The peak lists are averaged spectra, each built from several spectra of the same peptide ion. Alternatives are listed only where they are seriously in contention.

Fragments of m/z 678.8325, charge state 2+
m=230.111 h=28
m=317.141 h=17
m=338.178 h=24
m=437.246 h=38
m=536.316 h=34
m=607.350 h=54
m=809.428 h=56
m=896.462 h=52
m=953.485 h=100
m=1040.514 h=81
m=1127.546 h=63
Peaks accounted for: 338.178 [y2 +YR] | 437.246 [y3 +V] | 536.316 [y4 +V] | 607.350 [y5 +A] | 809.428 [y7 +MA] | 896.462 [y8 +S] | 953.485 [y9 +G] | 1040.514 [y10 +S] | 1127.546 [y11 +S] | 230.111 [b3 +TGA] | 317.141 [b4 +S]
Peptide call: TGASSGSMAAVVYR
P(correct): 0.99
Matched intensity: 100%
Cleavages seen: 9 of 13
Stretches of unproven order: T1-A3, M8-A9, Y13-R14

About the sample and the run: The sample under study is from Zea mays. The spectra were recorded with CID fragmentation.